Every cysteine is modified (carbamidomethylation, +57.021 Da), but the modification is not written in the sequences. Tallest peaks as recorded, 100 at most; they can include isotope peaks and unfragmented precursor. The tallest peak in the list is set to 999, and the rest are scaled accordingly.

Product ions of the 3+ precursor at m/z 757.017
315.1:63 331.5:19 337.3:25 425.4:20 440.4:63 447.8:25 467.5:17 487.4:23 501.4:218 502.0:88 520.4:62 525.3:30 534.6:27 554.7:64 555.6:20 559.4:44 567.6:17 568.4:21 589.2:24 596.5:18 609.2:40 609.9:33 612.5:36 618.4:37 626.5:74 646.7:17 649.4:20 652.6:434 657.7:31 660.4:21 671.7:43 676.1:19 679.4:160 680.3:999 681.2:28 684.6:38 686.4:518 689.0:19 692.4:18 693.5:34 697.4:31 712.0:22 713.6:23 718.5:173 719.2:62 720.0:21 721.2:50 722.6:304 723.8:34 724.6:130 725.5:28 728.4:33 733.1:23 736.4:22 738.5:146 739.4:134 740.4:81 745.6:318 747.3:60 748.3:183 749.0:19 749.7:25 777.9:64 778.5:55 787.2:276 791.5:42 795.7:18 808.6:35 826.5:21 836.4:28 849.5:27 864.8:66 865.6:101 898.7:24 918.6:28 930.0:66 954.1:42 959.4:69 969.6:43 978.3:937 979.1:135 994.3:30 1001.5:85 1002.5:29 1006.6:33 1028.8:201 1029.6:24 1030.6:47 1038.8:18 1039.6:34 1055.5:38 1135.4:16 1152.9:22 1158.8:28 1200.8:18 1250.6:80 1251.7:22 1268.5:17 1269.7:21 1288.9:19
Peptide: VNTPEGVEPETDPSVYN(deam)GHAR
Certainty: 95%
Next best: n/a
Mods: deamidation on N17; Theoretical neutral mass: 2268.0295 Da; Backbone bonds with an ion: 8 of 20; Observed mass: 2268.029 Da
Interpreted peaks: {"315.1": "b3+", "440.4": "y4+", "501.4": "y9++", "652.6": "y18+++", "679.4": "b7-H2O+", "680.3": "b7-NH3+ or y19-H2O+++", "686.4": "y19+++", "697.4": "b7+", "718.5": "y6+", "722.6": "y13++", "787.2": "y14++", "826.5": "b8+", "836.4": "y15++", "978.3": "y18++", "1001.5": "y9+", "1002.5": "y9+ 13C", "1028.8": "y19++"}

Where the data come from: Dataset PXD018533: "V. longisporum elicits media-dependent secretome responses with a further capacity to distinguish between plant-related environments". Sample species: Verticillium longisporum. Sample conditions: strain: Vl43; material: culture supernatant (exoproteome); medium: simulated xylem medium; time: 4 days in test medium after 4 days pre-culture. The peptides come from proteins digested with trypsin. Mass spectrometer: LTQ Orbitrap Velos. Fragmentation method: CID. MS2 resolution: low (0.5 m/z tolerance).